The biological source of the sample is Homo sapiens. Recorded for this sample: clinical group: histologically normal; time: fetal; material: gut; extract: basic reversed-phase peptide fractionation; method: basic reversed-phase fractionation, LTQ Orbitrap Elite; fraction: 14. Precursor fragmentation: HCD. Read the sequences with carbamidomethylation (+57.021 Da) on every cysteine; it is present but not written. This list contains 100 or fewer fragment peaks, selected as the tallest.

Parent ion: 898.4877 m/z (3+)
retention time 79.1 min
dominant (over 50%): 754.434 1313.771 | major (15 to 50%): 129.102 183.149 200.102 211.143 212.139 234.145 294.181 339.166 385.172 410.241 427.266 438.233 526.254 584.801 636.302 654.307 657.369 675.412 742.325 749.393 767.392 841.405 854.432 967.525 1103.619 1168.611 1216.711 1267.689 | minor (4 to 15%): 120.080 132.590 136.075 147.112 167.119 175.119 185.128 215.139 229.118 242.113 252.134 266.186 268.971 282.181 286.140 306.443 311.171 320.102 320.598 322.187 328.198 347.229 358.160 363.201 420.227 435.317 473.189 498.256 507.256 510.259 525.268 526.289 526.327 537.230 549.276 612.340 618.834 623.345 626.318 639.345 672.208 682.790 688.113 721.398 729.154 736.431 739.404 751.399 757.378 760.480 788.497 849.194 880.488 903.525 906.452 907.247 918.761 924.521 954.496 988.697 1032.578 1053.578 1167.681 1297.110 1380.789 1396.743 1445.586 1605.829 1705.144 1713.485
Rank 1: AQKVPTADLEDVLPLAEDITNILSK
Confidence: near certain
Close rivals: none
Mods: none
Formula: C119H201N29O41
Monoisotopic mass: 2692.4535 Da
Error: -4.5 ppm
Share of listed intensity explained: 31%
Backbone bonds with an ion: 14 of 24
Protein: Vitamin D-binding protein (GC, P02774)
Organism: Homo sapiens
Precursor neutral mass: 2692.441 Da
Stretches of unproven order: A1-Q2, P5-L9, V12-L13, L15-E17, T20-I22
Fragment matches: y1-H2O (129.10), y1 (147.11), b2 (200.10), y2 (234.15), int. PLA (282.18), b3-NH3 (311.17), b3 (328.20), y3 (347.23), int. DLE (358.16), int. PTAD (385.17), b4-NH3 (410.24), b4 (427.27), int. DLED (473.19), int. PTADL (498.26), int. PLAED (526.25), b11++ (584.80), y12++ (657.37), y6 (675.41), b14++ (739.40), y14-H2O++ (754.43), y7 (788.50), y8 (903.53), b9 (924.52), b10 (1053.58)